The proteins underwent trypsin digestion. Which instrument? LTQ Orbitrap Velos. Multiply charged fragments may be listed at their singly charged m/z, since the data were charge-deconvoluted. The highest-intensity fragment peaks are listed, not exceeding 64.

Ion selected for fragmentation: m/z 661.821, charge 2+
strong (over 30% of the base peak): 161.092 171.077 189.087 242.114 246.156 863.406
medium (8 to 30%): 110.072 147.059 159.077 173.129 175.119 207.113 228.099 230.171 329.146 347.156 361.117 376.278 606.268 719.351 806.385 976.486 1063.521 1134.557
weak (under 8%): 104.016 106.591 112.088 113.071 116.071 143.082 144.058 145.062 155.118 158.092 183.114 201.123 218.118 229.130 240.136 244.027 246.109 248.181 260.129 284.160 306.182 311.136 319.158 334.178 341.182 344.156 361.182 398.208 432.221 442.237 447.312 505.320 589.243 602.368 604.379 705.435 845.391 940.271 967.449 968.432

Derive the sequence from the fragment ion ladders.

Precursor m/z 661.821 at 2+ works out to 1321.627 Da neutral mass.

With water plus a proton (19.018) as the starting point, the y ladder from the C-terminus reads:
y1 175.119: +156.101 = R
y2 246.156: +71.037 = A
y3 361.182: +115.026 = D
y4 432.221: +71.039 = A
y5 606.268: +174.047 = C(+71.04)
y6 719.351: +113.083 = L/I
y7 806.385: +87.034 = S
y8 863.406: +57.021 = G
y9 976.486: +113.080 = L/I
y10 1063.521: +87.035 = S
y11 1134.557: +71.036 = A
MH+ - last y ion: 188.08 = a gap that may be G + M, or S + T (this step gives no order)

Reading from the N-terminal end, the b series starts at a proton (1.007):
b2 189.087: +188.080 = a gap that may be G + M, or S + T (this step gives no order)
b4 347.156: +158.069 = a gap that may be A + S, or G + T (this step gives no order)

That gives [gap 188.080]ASLGSLC[+71.0371]ADAR; these steps do not settle the rest. L is written for L/I.

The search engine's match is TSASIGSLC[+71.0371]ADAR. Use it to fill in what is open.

TS weighs 188.080, for the gap of 188.080.
The peptide's calculated mass is 1321.630 Da.

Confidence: 0.99
Ions assigned:
| m/z | ion |
|---|---|
| 112.088 | immonium R-NH3 |
| 145.062 | GS internal |
| 158.092 | y_1-NH3 |
| 159.077 | SA internal |
| 161.092 | a_2 |
| 171.077 | b_2-H2O |
| 173.129 | SI-CO internal |
| 175.119 | y_1 |
| 183.114 | SI-H2O internal |
| 189.087 | b_2 |
| 201.123 | SI internal |
| 228.099 | SAS-H2O internal |
| 229.130 | y_2-NH3 |
| 242.114 | b_3-H2O |
| 246.109 | SAS internal |
| 246.156 | y_2 |
| 329.146 | b_4-H2O |
| 344.156 | y_3-NH3 |
| 347.156 | b_4 |
| 361.117 | C[+71.0371]AD internal |
| 361.182 | y_3 |
| 432.221 | y_4 |
| 589.243 | y_5-NH3 |
| 606.268 | y_5 |
| 719.351 | y_6 |
| 806.385 | y_7 |
| 845.391 | y_8-H2O |
| 863.406 | y_8 |
| 976.486 | y_9 |
| 1063.521 | y_10 |
| 1134.557 | y_11 |